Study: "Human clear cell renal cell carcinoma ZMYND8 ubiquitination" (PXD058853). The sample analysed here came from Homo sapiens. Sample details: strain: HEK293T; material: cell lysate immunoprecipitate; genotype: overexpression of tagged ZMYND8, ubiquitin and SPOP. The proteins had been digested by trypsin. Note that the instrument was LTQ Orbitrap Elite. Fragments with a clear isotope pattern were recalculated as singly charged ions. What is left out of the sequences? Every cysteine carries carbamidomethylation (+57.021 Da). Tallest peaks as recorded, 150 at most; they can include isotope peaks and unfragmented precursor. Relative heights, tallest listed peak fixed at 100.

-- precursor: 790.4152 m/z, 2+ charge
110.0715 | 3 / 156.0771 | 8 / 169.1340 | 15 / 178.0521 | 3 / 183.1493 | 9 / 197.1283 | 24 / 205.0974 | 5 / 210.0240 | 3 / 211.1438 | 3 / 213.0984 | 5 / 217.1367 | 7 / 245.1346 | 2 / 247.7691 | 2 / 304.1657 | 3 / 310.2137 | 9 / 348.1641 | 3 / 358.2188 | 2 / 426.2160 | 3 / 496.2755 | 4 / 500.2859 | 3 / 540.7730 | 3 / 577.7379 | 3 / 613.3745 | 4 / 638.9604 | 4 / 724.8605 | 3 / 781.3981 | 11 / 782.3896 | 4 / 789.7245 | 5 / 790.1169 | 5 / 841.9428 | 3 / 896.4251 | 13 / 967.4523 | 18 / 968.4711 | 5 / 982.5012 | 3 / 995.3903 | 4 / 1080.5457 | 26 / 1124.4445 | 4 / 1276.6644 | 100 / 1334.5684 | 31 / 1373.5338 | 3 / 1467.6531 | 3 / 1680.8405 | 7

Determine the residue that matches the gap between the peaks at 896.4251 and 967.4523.
The spacing comes out at 71.0272. That corresponds to alanine (A), residue mass 71.0371.

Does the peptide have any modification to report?
No, none to report.

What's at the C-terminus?
Histidine, symbol H.

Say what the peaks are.
y1 +H: 156.0771
y2 +G: 213.0984
y4 +NV: 426.2160
y8: 781.3981
y9 +D: 896.4251
y10 +A: 967.4523
y11 +I: 1080.5457
y11++: 540.7730
y13 +PV: 1276.6644
b2 +FG: 205.0974
b3 +V: 304.1657
b5 +PV: 500.2859
b6 +I: 613.3745
internal-VP-CO: 169.1340
internal-VP: 197.1283
internal-PVI: 310.2137
internal-PVIAD: 496.2755
imm(H): 110.0715

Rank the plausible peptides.
FGVPVIADGGIQNVGH, very high, 99%

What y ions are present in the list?
y1, y2, y4, y8, y9, y10, y11 and y13.

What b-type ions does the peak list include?
b2, b3, b5 and b6.